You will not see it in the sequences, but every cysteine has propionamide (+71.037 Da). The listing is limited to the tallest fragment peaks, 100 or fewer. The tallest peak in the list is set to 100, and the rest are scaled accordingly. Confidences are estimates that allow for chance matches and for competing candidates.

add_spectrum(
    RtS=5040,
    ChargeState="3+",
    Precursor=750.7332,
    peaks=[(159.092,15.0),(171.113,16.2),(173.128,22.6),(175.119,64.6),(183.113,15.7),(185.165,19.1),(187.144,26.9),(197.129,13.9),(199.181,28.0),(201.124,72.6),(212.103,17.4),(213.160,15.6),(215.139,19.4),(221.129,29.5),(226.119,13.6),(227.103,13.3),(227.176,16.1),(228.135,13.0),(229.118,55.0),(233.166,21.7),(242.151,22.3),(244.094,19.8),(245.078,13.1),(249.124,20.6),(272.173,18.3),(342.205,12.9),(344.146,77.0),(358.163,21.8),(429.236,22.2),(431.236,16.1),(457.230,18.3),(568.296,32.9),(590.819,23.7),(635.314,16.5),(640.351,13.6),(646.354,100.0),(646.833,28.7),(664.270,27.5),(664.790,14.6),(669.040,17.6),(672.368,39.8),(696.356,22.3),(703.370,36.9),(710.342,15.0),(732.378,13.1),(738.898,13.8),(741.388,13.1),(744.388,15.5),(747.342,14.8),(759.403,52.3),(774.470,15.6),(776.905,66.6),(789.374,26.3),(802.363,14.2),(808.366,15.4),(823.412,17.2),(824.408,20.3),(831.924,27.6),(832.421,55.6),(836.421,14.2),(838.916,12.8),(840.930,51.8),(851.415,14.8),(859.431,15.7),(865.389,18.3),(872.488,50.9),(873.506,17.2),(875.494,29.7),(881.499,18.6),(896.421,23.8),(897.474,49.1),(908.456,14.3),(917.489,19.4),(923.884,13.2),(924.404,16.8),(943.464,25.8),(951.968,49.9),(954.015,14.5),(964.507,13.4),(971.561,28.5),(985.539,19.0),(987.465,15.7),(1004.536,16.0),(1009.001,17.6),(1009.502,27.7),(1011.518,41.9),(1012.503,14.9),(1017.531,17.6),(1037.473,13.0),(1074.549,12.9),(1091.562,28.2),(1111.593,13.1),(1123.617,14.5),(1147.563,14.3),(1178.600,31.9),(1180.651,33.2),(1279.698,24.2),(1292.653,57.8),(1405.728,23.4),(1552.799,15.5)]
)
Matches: {"VEDLLQFINSSETKPVSSTR": "90%"}
Chemical formula: C97H160N26O35; Theoretical neutral mass: 2249.1539 Da; Precursor mass error: +10.6 ppm; Intensity explained: 41%; Bond coverage: 13 of 19
Ion assignments: {"y1": 175.119, "a2": 201.124, "b2": 229.118, "int DLL": 342.205, "b3": 344.146, "int EDL": 358.163, "a4": 429.236, "b4": 457.230, "y6": 646.354, "y12++": 646.833, "y13++": 703.370, "y14++": 776.905, "y15-H2O++": 831.924, "y15-NH3++": 832.421, "y15++": 840.930, "y8": 875.494, "y16++": 897.474, "y17++": 954.015, "y9": 1004.536, "y18++": 1011.518, "y10-NH3": 1074.549, "y10": 1091.562, "y11": 1178.600, "y12": 1292.653, "y13": 1405.728, "y14": 1552.799}

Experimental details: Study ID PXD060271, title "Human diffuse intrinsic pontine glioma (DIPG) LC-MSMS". The sample originates from Homo sapiens. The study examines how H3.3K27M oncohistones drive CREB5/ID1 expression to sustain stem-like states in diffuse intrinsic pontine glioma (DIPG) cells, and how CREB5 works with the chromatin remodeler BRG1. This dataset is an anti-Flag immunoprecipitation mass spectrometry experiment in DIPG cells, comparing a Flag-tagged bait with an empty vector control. Digest: trypsin. Acquisition: HCD on Q Exactive HF.